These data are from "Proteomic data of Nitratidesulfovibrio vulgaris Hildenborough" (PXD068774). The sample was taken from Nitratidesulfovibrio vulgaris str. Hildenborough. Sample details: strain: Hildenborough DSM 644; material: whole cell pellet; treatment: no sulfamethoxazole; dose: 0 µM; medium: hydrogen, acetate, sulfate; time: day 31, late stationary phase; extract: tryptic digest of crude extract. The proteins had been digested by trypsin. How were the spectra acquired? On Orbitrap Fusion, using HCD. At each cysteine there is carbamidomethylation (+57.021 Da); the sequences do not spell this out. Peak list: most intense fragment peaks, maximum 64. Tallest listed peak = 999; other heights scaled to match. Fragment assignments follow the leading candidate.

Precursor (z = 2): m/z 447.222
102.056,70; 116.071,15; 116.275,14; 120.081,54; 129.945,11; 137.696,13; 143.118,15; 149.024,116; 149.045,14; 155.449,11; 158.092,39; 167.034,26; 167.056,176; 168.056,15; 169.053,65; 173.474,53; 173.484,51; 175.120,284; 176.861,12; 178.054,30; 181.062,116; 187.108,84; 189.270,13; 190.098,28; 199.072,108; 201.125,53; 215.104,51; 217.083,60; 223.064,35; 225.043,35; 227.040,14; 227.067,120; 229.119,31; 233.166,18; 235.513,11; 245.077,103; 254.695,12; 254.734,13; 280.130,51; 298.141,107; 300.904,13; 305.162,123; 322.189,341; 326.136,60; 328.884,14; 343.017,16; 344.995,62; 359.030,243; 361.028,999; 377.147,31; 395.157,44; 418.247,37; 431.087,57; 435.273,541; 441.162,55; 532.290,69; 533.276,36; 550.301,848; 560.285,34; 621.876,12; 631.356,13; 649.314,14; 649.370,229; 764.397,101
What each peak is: 102.056 = a1; 120.081 = F immonium; 158.092 = y1-NH3; 175.120 = y1; 187.108 = internal DV-CO; 201.125 = internal DL-CO; 215.104 = internal DV; 217.083 = a2; 227.067 = b2-H2O; 229.119 = internal DL; 245.077 = b2; 305.162 = y2-NH3; 322.189 = y2; 326.136 = b3-H2O; 418.247 = y3-NH3; 435.273 = y3; 441.162 = b4-H2O; 532.290 = y4-H2O; 533.276 = y4-NH3; 550.301 = y4; 631.356 = y5-H2O; 649.370 = y5; 764.397 = y6
Top candidate: EDVDLFR - 99%
Molecular formula: C39H60N10O14
Monoisotopic mass: 892.4290 Da
Explained intensity: 55%
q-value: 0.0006